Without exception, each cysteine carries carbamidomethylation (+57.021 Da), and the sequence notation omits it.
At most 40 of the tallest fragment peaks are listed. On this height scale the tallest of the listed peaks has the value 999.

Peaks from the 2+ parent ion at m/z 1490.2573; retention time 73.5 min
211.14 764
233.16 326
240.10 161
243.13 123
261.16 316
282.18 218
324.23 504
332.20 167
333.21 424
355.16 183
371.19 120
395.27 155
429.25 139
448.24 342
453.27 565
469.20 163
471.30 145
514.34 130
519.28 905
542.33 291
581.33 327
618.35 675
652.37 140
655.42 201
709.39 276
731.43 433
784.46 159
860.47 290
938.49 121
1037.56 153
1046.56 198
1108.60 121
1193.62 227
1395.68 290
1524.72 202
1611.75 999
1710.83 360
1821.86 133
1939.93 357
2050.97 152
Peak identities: 211.14 (PL internal), 233.16 (a2), 243.13 (LE internal), 261.16 (b2), 282.18 (IAP internal), 324.23 (PLL internal), 332.20 (b3), 333.21 (y3), 371.19 (LEQ internal), 395.27 (IAPL internal), 429.25 (b4), 448.24 (y4), 453.27 (PLLE internal), 514.34 (a5), 519.28 (y5), 542.33 (b5), 581.33 (PLLEQ internal), 618.35 (y6), 655.42 (b6), 709.39 (PLLEQQ internal), 731.43 (y7), 784.46 (b7), 860.47 (y8), 1046.56 (y9), 1193.62 (y10), 1395.68 (y12), 1524.72 (y13), 1611.75 (y14), 1710.83 (y15), 1821.86 (y16-17), 1939.93 (y17), 2050.97 (y18-17)
Candidate sequences:
* FIAPLLEQQTQVSESDFWEIVADSVK | 0.99
Modified residues: none
Formula: C136H207N31O44
Calculated monoisotopic mass: 2978.4913 Da
Precursor mass error: +2.9 ppm
Bond coverage: 19 of 25
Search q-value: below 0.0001
Protein: Bisucaberin biosynthesis protein C (bibC, B6EP94)
Species: Aliivibrio salmonicida
Order not shown by the fragments: F1-I2, T10-Q11, S15-D16, S24-K26

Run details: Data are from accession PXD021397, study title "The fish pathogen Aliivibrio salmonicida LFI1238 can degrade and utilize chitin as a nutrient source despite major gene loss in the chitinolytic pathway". The sample material stems from Aliivibrio salmonicida LFI1238. Experimental condition: strain: LFI1238; medium: minimal medium with 1% beta-chitin as sole carbon source; time: mid-exponential phase. Digestion enzyme: trypsin. The spectra come from Q Exactive, and fragmentation was by HCD.